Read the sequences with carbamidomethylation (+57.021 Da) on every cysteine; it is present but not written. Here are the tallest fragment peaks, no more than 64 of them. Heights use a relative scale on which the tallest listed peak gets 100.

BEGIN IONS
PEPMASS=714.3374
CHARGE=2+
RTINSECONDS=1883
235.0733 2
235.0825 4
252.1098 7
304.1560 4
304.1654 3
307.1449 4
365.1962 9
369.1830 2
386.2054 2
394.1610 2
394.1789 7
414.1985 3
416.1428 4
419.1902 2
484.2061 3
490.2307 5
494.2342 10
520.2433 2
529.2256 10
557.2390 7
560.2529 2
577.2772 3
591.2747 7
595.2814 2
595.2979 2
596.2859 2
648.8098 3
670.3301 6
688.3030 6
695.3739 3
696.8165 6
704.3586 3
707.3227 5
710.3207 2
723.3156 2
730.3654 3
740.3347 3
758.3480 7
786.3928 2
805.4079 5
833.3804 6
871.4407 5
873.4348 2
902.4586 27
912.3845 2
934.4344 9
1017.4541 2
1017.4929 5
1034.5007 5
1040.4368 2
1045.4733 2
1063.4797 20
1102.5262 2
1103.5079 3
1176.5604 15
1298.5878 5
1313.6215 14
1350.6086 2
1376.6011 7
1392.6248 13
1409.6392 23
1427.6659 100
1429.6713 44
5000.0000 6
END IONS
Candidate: NHLETYLYSCK
Posterior probability: 0.99
Next best: none in contention
Modifications: only the fixed ones; Chemical formula: C63H94N16O20S; Theoretical neutral mass: 1426.6551 Da; Intensity explained: 52%; Bonds covered: 9 of 10; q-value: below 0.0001; Neutral mass: 1426.660 Da
Annotation: 235.0825 b2-NH3, 252.1098 b2, 307.1449 y2, 365.1962 b3, 394.1610 internal ETY, 394.1789 y3, 494.2342 b4, 557.2390 y4, 577.2772 b5-H2O, 595.2814 b5, 648.8098 y10-NH3++, 670.3301 y5, 740.3347 b6-H2O, 758.3480 b6, 833.3804 y6, 871.4407 b7, 934.4344 y7, 1017.4541 b8-NH3, 1034.5007 b8, 1045.4733 y8-H2O, 1063.4797 y8, 1103.5079 b9-H2O, 1176.5604 y9, 1313.6215 y10, 1427.6659 precursor

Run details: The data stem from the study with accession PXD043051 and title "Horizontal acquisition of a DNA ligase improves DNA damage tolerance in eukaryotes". Sample from Adineta vaga. Conditions of this sample: material: whole animal soluble protein extract. Proteolytic enzyme: trypsin. Instrument of acquisition: timsTOF Pro.